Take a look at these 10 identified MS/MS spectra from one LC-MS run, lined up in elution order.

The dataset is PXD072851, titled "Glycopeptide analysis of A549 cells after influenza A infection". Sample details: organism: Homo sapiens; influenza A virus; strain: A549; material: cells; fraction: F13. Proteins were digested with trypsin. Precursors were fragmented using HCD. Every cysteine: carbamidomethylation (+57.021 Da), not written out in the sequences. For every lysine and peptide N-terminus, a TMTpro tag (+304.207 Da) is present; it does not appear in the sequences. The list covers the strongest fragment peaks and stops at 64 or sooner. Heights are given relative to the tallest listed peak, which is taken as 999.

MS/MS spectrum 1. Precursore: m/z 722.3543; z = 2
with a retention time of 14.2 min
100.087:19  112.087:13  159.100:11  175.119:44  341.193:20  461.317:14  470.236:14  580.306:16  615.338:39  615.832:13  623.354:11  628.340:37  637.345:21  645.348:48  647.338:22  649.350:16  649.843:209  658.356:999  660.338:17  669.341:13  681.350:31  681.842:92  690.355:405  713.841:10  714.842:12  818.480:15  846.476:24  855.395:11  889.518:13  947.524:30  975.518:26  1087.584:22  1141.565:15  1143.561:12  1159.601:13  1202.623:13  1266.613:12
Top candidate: RQQEEM[+15.9949]M[+15.9949]R
Confidence: 90%
Modifications: oxidation on M6 and oxidation on M7
Formula: C50[13C]7H99N17[15N]2O20S2
Matched intensity: 25%
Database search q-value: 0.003
Precursor neutral mass: 1442.694 Da
Residues the ladder does not order: Q2-E4
Peak identities:
100.087:19 [unassigned]  112.087:13 [imm(R-NH3)]  159.100:11 [unassigned]  175.119:44 [y1]  341.193:20 [unassigned]  461.317:14 [b1]  470.236:14 [unassigned]  580.306:16 [unassigned]  615.338:39 [unassigned]  615.832:13 [unassigned]  623.354:11 [unassigned]  628.340:37 [unassigned]  637.345:21 [unassigned]  645.348:48 [unassigned]  647.338:22 [unassigned]  649.350:16 [unassigned]  649.843:209 [unassigned]  658.356:999 [unassigned]  660.338:17 [unassigned]  669.341:13 [unassigned]  681.350:31 [unassigned]  681.842:92 [unassigned]  690.355:405 [p-CH4SO++]  713.841:10 [p-NH3++]  714.842:12 [unassigned]  818.480:15 [a4]  846.476:24 [b4]  855.395:11 [unassigned]  889.518:13 [unassigned]  947.524:30 [a5]  975.518:26 [b5]  1087.584:22 [unassigned]  1141.565:15 [unassigned]  1143.561:12 [unassigned]  1159.601:13 [unassigned]  1202.623:13 [unassigned]  1266.613:12 [unassigned]

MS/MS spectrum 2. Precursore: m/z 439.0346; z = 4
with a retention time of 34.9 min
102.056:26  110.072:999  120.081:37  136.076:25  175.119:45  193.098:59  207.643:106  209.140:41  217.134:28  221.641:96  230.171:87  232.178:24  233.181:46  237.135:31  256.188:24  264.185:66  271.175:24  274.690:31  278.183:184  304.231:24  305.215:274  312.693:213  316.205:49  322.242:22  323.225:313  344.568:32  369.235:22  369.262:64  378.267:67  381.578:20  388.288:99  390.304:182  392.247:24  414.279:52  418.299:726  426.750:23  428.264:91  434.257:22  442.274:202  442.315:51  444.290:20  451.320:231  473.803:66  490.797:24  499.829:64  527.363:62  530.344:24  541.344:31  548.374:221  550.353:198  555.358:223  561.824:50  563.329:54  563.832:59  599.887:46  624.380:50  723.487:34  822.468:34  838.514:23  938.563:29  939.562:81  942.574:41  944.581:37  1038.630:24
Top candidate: IHVTDKK
Confidence: 99%
Modifications: only the fixed ones
Formula: C61[13C]21H140N14[15N]6O20
Matched intensity: 54%
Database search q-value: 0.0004
Precursor neutral mass: 1752.109 Da
Residues the ladder does not order: none
Peak identities:
102.056:26 [unassigned]  110.072:999 [imm(H)]  120.081:37 [unassigned]  136.076:25 [unassigned]  175.119:45 [unassigned]  193.098:59 [unassigned]  207.643:106 [unassigned]  209.140:41 [int. HV-CO]  217.134:28 [unassigned]  221.641:96 [unassigned]  230.171:87 [unassigned]  232.178:24 [unassigned]  233.181:46 [unassigned]  237.135:31 [int. HV]  256.188:24 [unassigned]  264.185:66 [unassigned]  271.175:24 [unassigned]  274.690:31 [unassigned]  278.183:184 [b2++]  304.231:24 [unassigned]  305.215:274 [intact tag]  312.693:213 [unassigned]  316.205:49 [unassigned]  322.242:22 [unassigned]  323.225:313 [unassigned]  344.568:32 [unassigned]  369.235:22 [b4-H2O++]  369.262:64 [unassigned]  378.267:67 [unassigned]  381.578:20 [unassigned]  388.288:99 [unassigned]  390.304:182 [a1]  392.247:24 [unassigned]  414.279:52 [unassigned]  418.299:726 [b1]  426.750:23 [b5-H2O++]  428.264:91 [unassigned]  434.257:22 [unassigned]  442.274:202 [unassigned]  442.315:51 [y2++]  444.290:20 [unassigned]  451.320:231 [y1]  473.803:66 [unassigned]  490.797:24 [unassigned]  499.829:64 [y3++]  527.363:62 [a2]  530.344:24 [unassigned]  541.344:31 [y4-H2O++]  548.374:221 [unassigned]  550.353:198 [y4++]  555.358:223 [b2]  561.824:50 [unassigned]  563.329:54 [unassigned]  563.832:59 [unassigned]  599.887:46 [y5++]  624.380:50 [unassigned]  723.487:34 [unassigned]  822.468:34 [unassigned]  838.514:23 [unassigned]  938.563:29 [unassigned]  939.562:81 [unassigned]  942.574:41 [unassigned]  944.581:37 [unassigned]  1038.630:24 [unassigned]

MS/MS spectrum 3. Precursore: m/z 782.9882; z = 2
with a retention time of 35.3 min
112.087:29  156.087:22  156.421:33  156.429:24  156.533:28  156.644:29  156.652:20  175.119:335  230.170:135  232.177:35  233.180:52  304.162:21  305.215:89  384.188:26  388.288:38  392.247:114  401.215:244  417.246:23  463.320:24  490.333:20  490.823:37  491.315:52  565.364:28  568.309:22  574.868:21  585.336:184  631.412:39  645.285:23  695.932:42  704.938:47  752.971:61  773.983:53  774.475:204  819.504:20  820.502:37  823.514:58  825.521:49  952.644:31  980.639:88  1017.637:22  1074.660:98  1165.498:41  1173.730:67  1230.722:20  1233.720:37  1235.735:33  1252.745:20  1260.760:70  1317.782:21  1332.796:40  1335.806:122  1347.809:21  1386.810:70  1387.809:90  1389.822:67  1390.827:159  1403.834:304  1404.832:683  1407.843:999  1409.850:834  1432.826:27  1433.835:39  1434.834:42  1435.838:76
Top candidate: SVGKPALER
Confidence: 99%
Modifications: only the fixed ones
Formula: C57[13C]14H123N15[15N]4O19
Matched intensity: 25%
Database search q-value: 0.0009
Precursor neutral mass: 1563.962 Da
Residues the ladder does not order: P5-A6
Peak identities:
112.087:29 [imm(R-NH3)]  156.087:22 [unassigned]  156.421:33 [unassigned]  156.429:24 [unassigned]  156.533:28 [unassigned]  156.644:29 [unassigned]  156.652:20 [unassigned]  175.119:335 [y1]  230.170:135 [unassigned]  232.177:35 [unassigned]  233.180:52 [unassigned]  304.162:21 [y2]  305.215:89 [intact tag]  384.188:26 [unassigned]  388.288:38 [unassigned]  392.247:114 [b1]  401.215:244 [unassigned]  417.246:23 [y3]  463.320:24 [a2]  490.333:20 [unassigned]  490.823:37 [b4++]  491.315:52 [b2]  565.364:28 [unassigned]  568.309:22 [y5-NH3]  574.868:21 [b6++]  585.336:184 [y5]  631.412:39 [b7++]  645.285:23 [unassigned]  695.932:42 [b8++]  704.938:47 [unassigned]  752.971:61 [unassigned]  773.983:53 [p-H2O++]  774.475:204 [p-NH3++]  819.504:20 [unassigned]  820.502:37 [unassigned]  823.514:58 [unassigned]  825.521:49 [unassigned]  952.644:31 [a4]  980.639:88 [b4]  1017.637:22 [y6]  1074.660:98 [y7]  1165.498:41 [unassigned]  1173.730:67 [y8]  1230.722:20 [unassigned]  1233.720:37 [unassigned]  1235.735:33 [unassigned]  1252.745:20 [unassigned]  1260.760:70 [unassigned]  1317.782:21 [unassigned]  1332.796:40 [unassigned]  1335.806:122 [unassigned]  1347.809:21 [unassigned]  1386.810:70 [unassigned]  1387.809:90 [unassigned]  1389.822:67 [unassigned]  1390.827:159 [unassigned]  1403.834:304 [unassigned]  1404.832:683 [unassigned]  1407.843:999 [unassigned]  1409.850:834 [unassigned]  1432.826:27 [unassigned]  1433.835:39 [unassigned]  1434.834:42 [unassigned]  1435.838:76 [unassigned]

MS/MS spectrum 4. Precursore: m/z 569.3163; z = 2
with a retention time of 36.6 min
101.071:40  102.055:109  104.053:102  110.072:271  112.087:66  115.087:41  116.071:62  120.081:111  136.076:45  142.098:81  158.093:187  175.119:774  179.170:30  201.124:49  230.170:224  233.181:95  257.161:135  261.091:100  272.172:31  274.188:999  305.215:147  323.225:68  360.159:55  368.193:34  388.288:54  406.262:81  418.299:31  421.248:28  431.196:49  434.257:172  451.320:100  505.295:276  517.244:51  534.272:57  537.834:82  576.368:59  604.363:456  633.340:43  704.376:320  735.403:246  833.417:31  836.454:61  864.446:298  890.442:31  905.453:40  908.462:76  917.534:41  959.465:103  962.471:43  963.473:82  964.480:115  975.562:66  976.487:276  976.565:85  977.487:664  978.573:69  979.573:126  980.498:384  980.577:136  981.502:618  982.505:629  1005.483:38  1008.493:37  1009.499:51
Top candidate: EAVMEVR
Confidence: 99%
Modifications: only the fixed ones
Formula: C42[13C]7H85N11[15N]2O15S
Matched intensity: 48%
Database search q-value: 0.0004
Precursor neutral mass: 1136.618 Da
Residues the ladder does not order: none
Peak identities:
101.071:40 [unassigned]  102.055:109 [imm(E)]  104.053:102 [imm(M)]  110.072:271 [unassigned]  112.087:66 [imm(R-NH3)]  115.087:41 [unassigned]  116.071:62 [unassigned]  120.081:111 [unassigned]  136.076:45 [unassigned]  142.098:81 [unassigned]  158.093:187 [y1-NH3]  175.119:774 [y1]  179.170:30 [unassigned]  201.124:49 [unassigned]  230.170:224 [unassigned]  233.181:95 [unassigned]  257.161:135 [y2-NH3]  261.091:100 [int. ME]  272.172:31 [unassigned]  274.188:999 [y2]  305.215:147 [intact tag]  323.225:68 [unassigned]  360.159:55 [int. VME]  368.193:34 [unassigned]  388.288:54 [unassigned]  406.262:81 [a1]  418.299:31 [unassigned]  421.248:28 [unassigned]  431.196:49 [int. AVME]  434.257:172 [b1]  451.320:100 [unassigned]  505.295:276 [b2]  517.244:51 [y4-NH3]  534.272:57 [y4]  537.834:82 [unassigned]  576.368:59 [a3]  604.363:456 [b3]  633.340:43 [y5]  704.376:320 [y6]  735.403:246 [b4]  833.417:31 [unassigned]  836.454:61 [a5]  864.446:298 [b5]  890.442:31 [unassigned]  905.453:40 [unassigned]  908.462:76 [unassigned]  917.534:41 [unassigned]  959.465:103 [unassigned]  962.471:43 [unassigned]  963.473:82 [unassigned]  964.480:115 [unassigned]  975.562:66 [unassigned]  976.487:276 [unassigned]  976.565:85 [unassigned]  977.487:664 [unassigned]  978.573:69 [unassigned]  979.573:126 [unassigned]  980.498:384 [unassigned]  980.577:136 [unassigned]  981.502:618 [unassigned]  982.505:629 [unassigned]  1005.483:38 [unassigned]  1008.493:37 [unassigned]  1009.499:51 [unassigned]

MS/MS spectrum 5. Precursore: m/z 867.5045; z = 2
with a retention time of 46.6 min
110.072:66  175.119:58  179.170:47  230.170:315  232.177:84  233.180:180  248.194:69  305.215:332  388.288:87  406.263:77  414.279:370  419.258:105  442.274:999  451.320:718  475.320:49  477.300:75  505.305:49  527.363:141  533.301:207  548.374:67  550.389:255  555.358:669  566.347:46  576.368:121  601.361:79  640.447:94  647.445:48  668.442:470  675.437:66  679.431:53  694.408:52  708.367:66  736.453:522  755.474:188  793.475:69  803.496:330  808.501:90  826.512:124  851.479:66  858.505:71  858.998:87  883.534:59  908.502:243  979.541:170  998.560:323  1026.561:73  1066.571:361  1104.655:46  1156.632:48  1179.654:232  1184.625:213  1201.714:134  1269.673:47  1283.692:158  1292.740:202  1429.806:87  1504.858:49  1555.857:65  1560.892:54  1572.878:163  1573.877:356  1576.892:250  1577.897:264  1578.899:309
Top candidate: HLLSAGDGEVK
Confidence: 99%
Modifications: only the fixed ones
Formula: C64[13C]14H130N16[15N]4O23
Matched intensity: 63%
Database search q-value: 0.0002
Precursor neutral mass: 1732.994 Da
Residues the ladder does not order: none
Peak identities:
110.072:66 [imm(H)]  175.119:58 [unassigned]  179.170:47 [unassigned]  230.170:315 [unassigned]  232.177:84 [unassigned]  233.180:180 [unassigned]  248.194:69 [unassigned]  305.215:332 [intact tag]  388.288:87 [unassigned]  406.263:77 [unassigned]  414.279:370 [a1]  419.258:105 [unassigned]  442.274:999 [b1]  451.320:718 [y1]  475.320:49 [unassigned]  477.300:75 [unassigned]  505.305:49 [unassigned]  527.363:141 [a2]  533.301:207 [unassigned]  548.374:67 [unassigned]  550.389:255 [y2]  555.358:669 [b2]  566.347:46 [unassigned]  576.368:121 [unassigned]  601.361:79 [unassigned]  640.447:94 [a3]  647.445:48 [unassigned]  668.442:470 [b3]  675.437:66 [unassigned]  679.431:53 [y3]  694.408:52 [unassigned]  708.367:66 [unassigned]  736.453:522 [y4]  755.474:188 [b4]  793.475:69 [unassigned]  803.496:330 [unassigned]  808.501:90 [b5-H2O]  826.512:124 [b5]  851.479:66 [y5]  858.505:71 [p-H2O++]  858.998:87 [p-NH3++]  883.534:59 [b6]  908.502:243 [y6]  979.541:170 [y7]  998.560:323 [b7]  1026.561:73 [unassigned]  1066.571:361 [y8]  1104.655:46 [unassigned]  1156.632:48 [a9]  1179.654:232 [y9]  1184.625:213 [b9]  1201.714:134 [unassigned]  1269.673:47 [unassigned]  1283.692:158 [b10]  1292.740:202 [y10]  1429.806:87 [unassigned]  1504.858:49 [unassigned]  1555.857:65 [unassigned]  1560.892:54 [unassigned]  1572.878:163 [unassigned]  1573.877:356 [unassigned]  1576.892:250 [unassigned]  1577.897:264 [unassigned]  1578.899:309 [unassigned]
Further peaks fit a co-eluting peptide: NNPPTIVQDK (2+, m/z 867.51): b2 = 533.301 | y2 = 566.347 | y3 = 694.408 | y4 = 793.475 | y7 = 1104.655 | y8 = 1201.714

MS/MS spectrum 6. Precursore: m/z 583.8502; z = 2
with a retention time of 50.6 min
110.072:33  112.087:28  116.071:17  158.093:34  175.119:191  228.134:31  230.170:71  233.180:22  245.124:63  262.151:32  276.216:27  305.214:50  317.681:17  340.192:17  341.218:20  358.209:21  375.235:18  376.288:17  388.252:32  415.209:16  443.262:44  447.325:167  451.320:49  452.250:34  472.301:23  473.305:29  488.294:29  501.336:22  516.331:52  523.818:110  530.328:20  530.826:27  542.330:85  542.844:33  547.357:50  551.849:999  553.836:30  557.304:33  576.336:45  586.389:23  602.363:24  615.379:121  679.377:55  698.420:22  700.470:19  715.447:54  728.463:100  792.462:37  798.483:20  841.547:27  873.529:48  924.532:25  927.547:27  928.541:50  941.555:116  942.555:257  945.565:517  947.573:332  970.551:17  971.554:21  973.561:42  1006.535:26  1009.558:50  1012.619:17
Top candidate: M[+15.9949]INIISR
Confidence: 90%
Modifications: oxidation on M1
Formula: C44[13C]7H92N12[15N]2O14S
Matched intensity: 41%
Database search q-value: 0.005
Precursor neutral mass: 1165.686 Da
Residues the ladder does not order: none
Peak identities:
110.072:33 [unassigned]  112.087:28 [imm(R-NH3)]  116.071:17 [unassigned]  158.093:34 [y1-NH3]  175.119:191 [y1]  228.134:31 [unassigned]  230.170:71 [unassigned]  233.180:22 [unassigned]  245.124:63 [y2-NH3]  262.151:32 [y2]  276.216:27 [unassigned]  305.214:50 [intact tag]  317.681:17 [unassigned]  340.192:17 [unassigned]  341.218:20 [unassigned]  358.209:21 [y3-NH3]  375.235:18 [y3]  376.288:17 [unassigned]  388.252:32 [unassigned]  415.209:16 [unassigned]  443.262:44 [unassigned]  447.325:167 [unassigned]  451.320:49 [unassigned]  452.250:34 [b1]  472.301:23 [unassigned]  473.305:29 [unassigned]  488.294:29 [unassigned]  501.336:22 [b2-CH4SO]  516.331:52 [unassigned]  523.818:110 [unassigned]  530.328:20 [unassigned]  530.826:27 [unassigned]  542.330:85 [unassigned]  542.844:33 [unassigned]  547.357:50 [unassigned]  551.849:999 [p-CH4SO++]  553.836:30 [unassigned]  557.304:33 [unassigned]  576.336:45 [unassigned]  586.389:23 [unassigned]  602.363:24 [y5]  615.379:121 [b3-CH4SO]  679.377:55 [b3]  698.420:22 [y6-NH3]  700.470:19 [unassigned]  715.447:54 [y6]  728.463:100 [b4-CH4SO]  792.462:37 [b4]  798.483:20 [unassigned]  841.547:27 [b5-CH4SO]  873.529:48 [unassigned]  924.532:25 [unassigned]  927.547:27 [unassigned]  928.541:50 [unassigned]  941.555:116 [unassigned]  942.555:257 [unassigned]  945.565:517 [unassigned]  947.573:332 [unassigned]  970.551:17 [unassigned]  971.554:21 [unassigned]  973.561:42 [unassigned]  1006.535:26 [unassigned]  1009.558:50 [unassigned]  1012.619:17 [unassigned]

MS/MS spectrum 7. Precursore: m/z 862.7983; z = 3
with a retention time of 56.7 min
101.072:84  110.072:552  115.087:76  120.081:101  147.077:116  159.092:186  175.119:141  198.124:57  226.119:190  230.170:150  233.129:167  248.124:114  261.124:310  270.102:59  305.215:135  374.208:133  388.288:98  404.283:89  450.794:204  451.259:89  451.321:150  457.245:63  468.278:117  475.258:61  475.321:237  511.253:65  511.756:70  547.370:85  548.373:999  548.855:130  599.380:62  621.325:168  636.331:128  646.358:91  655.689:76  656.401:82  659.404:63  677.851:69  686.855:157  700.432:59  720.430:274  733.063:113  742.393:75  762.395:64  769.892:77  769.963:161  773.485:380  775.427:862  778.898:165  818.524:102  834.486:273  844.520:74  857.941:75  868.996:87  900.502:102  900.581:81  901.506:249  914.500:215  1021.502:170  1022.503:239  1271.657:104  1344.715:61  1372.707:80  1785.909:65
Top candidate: RPEVDSPGETPSWAPQPK
Confidence: 90%
Modifications: only the fixed ones
Formula: C103[13C]14H182N26[15N]4O35
Matched intensity: 32%
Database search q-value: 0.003
Precursor neutral mass: 2585.373 Da
Residues the ladder does not order: R1-D5, S6-E9, P11-S12, P15-Q16
Peak identities:
101.072:84 [imm(Q)]  110.072:552 [unassigned]  115.087:76 [unassigned]  120.081:101 [unassigned]  147.077:116 [unassigned]  159.092:186 [imm(W)]  175.119:141 [unassigned]  198.124:57 [unassigned]  226.119:190 [unassigned]  230.170:150 [unassigned]  233.129:167 [unassigned]  248.124:114 [unassigned]  261.124:310 [unassigned]  270.102:59 [unassigned]  305.215:135 [intact tag]  374.208:133 [unassigned]  388.288:98 [unassigned]  404.283:89 [unassigned]  450.794:204 [unassigned]  451.259:89 [b5++]  451.321:150 [y1]  457.245:63 [unassigned]  468.278:117 [unassigned]  475.258:61 [unassigned]  475.321:237 [unassigned]  511.253:65 [unassigned]  511.756:70 [unassigned]  547.370:85 [unassigned]  548.373:999 [y2]  548.855:130 [unassigned]  599.380:62 [unassigned]  621.325:168 [unassigned]  636.331:128 [b9++]  646.358:91 [unassigned]  655.689:76 [unassigned]  656.401:82 [unassigned]  659.404:63 [unassigned]  677.851:69 [b10-H2O++]  686.855:157 [b10++]  700.432:59 [unassigned]  720.430:274 [unassigned]  733.063:113 [unassigned]  742.393:75 [y11-H2O++]  762.395:64 [unassigned]  769.892:77 [b12-H2O++]  769.963:161 [unassigned]  773.485:380 [y4]  775.427:862 [unassigned]  778.898:165 [b12++]  818.524:102 [unassigned]  834.486:273 [unassigned]  844.520:74 [y5]  857.941:75 [unassigned]  868.996:87 [unassigned]  900.502:102 [unassigned]  900.581:81 [unassigned]  901.506:249 [b5]  914.500:215 [unassigned]  1021.502:170 [unassigned]  1022.503:239 [unassigned]  1271.657:104 [b9]  1344.715:61 [a10]  1372.707:80 [b10]  1785.909:65 [unassigned]

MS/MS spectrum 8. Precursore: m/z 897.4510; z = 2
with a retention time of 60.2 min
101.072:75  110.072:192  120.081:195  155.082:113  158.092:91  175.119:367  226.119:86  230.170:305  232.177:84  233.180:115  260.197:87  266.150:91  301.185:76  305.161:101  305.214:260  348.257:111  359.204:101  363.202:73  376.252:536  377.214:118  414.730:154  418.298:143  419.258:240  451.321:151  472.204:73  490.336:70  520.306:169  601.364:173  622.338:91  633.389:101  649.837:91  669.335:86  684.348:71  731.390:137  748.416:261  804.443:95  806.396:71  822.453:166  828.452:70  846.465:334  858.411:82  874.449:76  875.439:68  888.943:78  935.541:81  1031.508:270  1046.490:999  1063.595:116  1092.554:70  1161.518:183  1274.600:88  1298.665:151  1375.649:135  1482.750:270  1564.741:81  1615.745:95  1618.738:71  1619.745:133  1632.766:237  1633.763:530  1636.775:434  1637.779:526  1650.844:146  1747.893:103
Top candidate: NTIDSTSSFSQFR
Confidence: 99%
Modifications: only the fixed ones
Formula: C71[13C]7H121N19[15N]2O27
Matched intensity: 34%
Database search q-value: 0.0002
Precursor neutral mass: 1792.887 Da
Residues the ladder does not order: S5-T6, F9-F12
Peak identities:
101.072:75 [imm(Q)]  110.072:192 [unassigned]  120.081:195 [imm(F)]  155.082:113 [unassigned]  158.092:91 [y1-NH3]  175.119:367 [y1]  226.119:86 [unassigned]  230.170:305 [unassigned]  232.177:84 [unassigned]  233.180:115 [unassigned]  260.197:87 [unassigned]  266.150:91 [unassigned]  301.185:76 [unassigned]  305.161:101 [y2-NH3]  305.214:260 [intact tag]  348.257:111 [unassigned]  359.204:101 [unassigned]  363.202:73 [unassigned]  376.252:536 [unassigned]  377.214:118 [unassigned]  414.730:154 [unassigned]  418.298:143 [unassigned]  419.258:240 [b1]  451.321:151 [unassigned]  472.204:73 [unassigned]  490.336:70 [unassigned]  520.306:169 [b2]  601.364:173 [unassigned]  622.338:91 [unassigned]  633.389:101 [b3]  649.837:91 [unassigned]  669.335:86 [unassigned]  684.348:71 [y5]  731.390:137 [b4-NH3]  748.416:261 [b4]  804.443:95 [unassigned]  806.396:71 [unassigned]  822.453:166 [unassigned]  828.452:70 [unassigned]  846.465:334 [unassigned]  858.411:82 [y7]  874.449:76 [unassigned]  875.439:68 [unassigned]  888.943:78 [p-NH3++]  935.541:81 [unassigned]  1031.508:270 [unassigned]  1046.490:999 [y9]  1063.595:116 [unassigned]  1092.554:70 [b8-H2O]  1161.518:183 [y10]  1274.600:88 [y11]  1298.665:151 [unassigned]  1375.649:135 [y12]  1482.750:270 [unassigned]  1564.741:81 [unassigned]  1615.745:95 [unassigned]  1618.738:71 [unassigned]  1619.745:133 [unassigned]  1632.766:237 [unassigned]  1633.763:530 [unassigned]  1636.775:434 [unassigned]  1637.779:526 [unassigned]  1650.844:146 [unassigned]  1747.893:103 [unassigned]

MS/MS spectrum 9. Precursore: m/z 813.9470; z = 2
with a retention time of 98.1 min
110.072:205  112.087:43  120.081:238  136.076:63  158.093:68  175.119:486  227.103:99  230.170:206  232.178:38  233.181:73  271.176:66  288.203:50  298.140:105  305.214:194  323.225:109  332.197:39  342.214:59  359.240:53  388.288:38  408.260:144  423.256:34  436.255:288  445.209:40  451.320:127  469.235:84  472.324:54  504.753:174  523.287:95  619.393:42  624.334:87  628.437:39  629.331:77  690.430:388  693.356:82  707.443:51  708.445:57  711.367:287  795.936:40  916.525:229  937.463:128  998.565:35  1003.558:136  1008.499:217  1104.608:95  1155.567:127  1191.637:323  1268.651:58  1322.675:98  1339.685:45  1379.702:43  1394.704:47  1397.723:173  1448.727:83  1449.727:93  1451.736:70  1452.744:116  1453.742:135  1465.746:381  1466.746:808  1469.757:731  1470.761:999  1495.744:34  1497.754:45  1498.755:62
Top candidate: MSTSPEAFLALR
Confidence: 99%
Modifications: only the fixed ones
Formula: C66[13C]7H120N16[15N]2O21S
Matched intensity: 46%
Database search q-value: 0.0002
Precursor neutral mass: 1625.879 Da
Residues the ladder does not order: P5-E6
Peak identities:
110.072:205 [unassigned]  112.087:43 [imm(R-NH3)]  120.081:238 [imm(F)]  136.076:63 [unassigned]  158.093:68 [y1-NH3]  175.119:486 [y1]  227.103:99 [int. PE]  230.170:206 [unassigned]  232.178:38 [unassigned]  233.181:73 [unassigned]  271.176:66 [y2-NH3]  288.203:50 [y2]  298.140:105 [int. PEA]  305.214:194 [intact tag]  323.225:109 [unassigned]  332.197:39 [int. AFL]  342.214:59 [y3-NH3]  359.240:53 [y3]  388.288:38 [unassigned]  408.260:144 [a1]  423.256:34 [unassigned]  436.255:288 [b1]  445.209:40 [int. PEAF]  451.320:127 [unassigned]  469.235:84 [unassigned]  472.324:54 [y4]  504.753:174 [unassigned]  523.287:95 [b2]  619.393:42 [y5]  624.334:87 [b3]  628.437:39 [unassigned]  629.331:77 [int. PEAFLA]  690.430:388 [y6]  693.356:82 [b4-H2O]  707.443:51 [unassigned]  708.445:57 [unassigned]  711.367:287 [b4]  795.936:40 [unassigned]  916.525:229 [y8]  937.463:128 [b6]  998.565:35 [unassigned]  1003.558:136 [y9]  1008.499:217 [b7]  1104.608:95 [y10]  1155.567:127 [b8]  1191.637:323 [y11]  1268.651:58 [b9]  1322.675:98 [unassigned]  1339.685:45 [b10]  1379.702:43 [unassigned]  1394.704:47 [unassigned]  1397.723:173 [unassigned]  1448.727:83 [unassigned]  1449.727:93 [unassigned]  1451.736:70 [unassigned]  1452.744:116 [unassigned]  1453.742:135 [unassigned]  1465.746:381 [unassigned]  1466.746:808 [unassigned]  1469.757:731 [unassigned]  1470.761:999 [unassigned]  1495.744:34 [unassigned]  1497.754:45 [unassigned]  1498.755:62 [unassigned]

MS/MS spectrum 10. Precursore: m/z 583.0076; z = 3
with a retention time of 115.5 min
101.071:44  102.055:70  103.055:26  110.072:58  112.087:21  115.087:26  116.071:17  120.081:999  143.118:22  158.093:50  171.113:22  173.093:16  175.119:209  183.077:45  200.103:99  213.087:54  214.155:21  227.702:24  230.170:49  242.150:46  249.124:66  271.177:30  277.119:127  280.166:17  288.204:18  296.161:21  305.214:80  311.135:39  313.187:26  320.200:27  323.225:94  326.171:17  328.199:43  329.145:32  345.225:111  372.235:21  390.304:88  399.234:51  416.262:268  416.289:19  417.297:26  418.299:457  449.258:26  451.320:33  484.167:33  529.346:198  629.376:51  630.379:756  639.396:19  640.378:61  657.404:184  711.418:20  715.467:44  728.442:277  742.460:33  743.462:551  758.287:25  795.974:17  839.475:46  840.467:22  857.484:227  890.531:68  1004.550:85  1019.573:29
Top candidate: LPDIFEAQIAGLR
Confidence: 99%
Modifications: only the fixed ones
Formula: C74[13C]7H132N18[15N]2O22
Matched intensity: 88%
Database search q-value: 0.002
Precursor neutral mass: 1746.001 Da
Residues the ladder does not order: P2-D3
Peak identities:
101.071:44 [imm(Q)]  102.055:70 [imm(E)]  103.055:26 [unassigned]  110.072:58 [unassigned]  112.087:21 [imm(R-NH3)]  115.087:26 [unassigned]  116.071:17 [unassigned]  120.081:999 [imm(F)]  143.118:22 [int. GL-CO]  158.093:50 [y1-NH3]  171.113:22 [int. GL]  173.093:16 [unassigned]  175.119:209 [y1]  183.077:45 [unassigned]  200.103:99 [int. AQ]  213.087:54 [int. PD]  214.155:21 [int. QI-CO]  227.702:24 [unassigned]  230.170:49 [unassigned]  242.150:46 [int. QI]  249.124:66 [int. FE-CO]  271.177:30 [y2-NH3]  277.119:127 [int. FE]  280.166:17 [unassigned]  288.204:18 [y2]  296.161:21 [unassigned]  305.214:80 [intact tag]  311.135:39 [int. EAQ-H2O]  313.187:26 [int. AQI]  320.200:27 [unassigned]  323.225:94 [unassigned]  326.171:17 [int. PDI]  328.199:43 [y3-NH3]  329.145:32 [int. EAQ]  345.225:111 [y3]  372.235:21 [unassigned]  390.304:88 [a1]  399.234:51 [y4-NH3]  416.262:268 [y4]  416.289:19 [unassigned]  417.297:26 [unassigned]  418.299:457 [b1]  449.258:26 [unassigned]  451.320:33 [unassigned]  484.167:33 [unassigned]  529.346:198 [y5]  629.376:51 [unassigned]  630.379:756 [b3]  639.396:19 [unassigned]  640.378:61 [y6-NH3]  657.404:184 [y6]  711.418:20 [y7-NH3]  715.467:44 [a4]  728.442:277 [y7]  742.460:33 [unassigned]  743.462:551 [b4]  758.287:25 [unassigned]  795.974:17 [unassigned]  839.475:46 [y8-H2O]  840.467:22 [unassigned]  857.484:227 [y8]  890.531:68 [b5]  1004.550:85 [y9]  1019.573:29 [b6]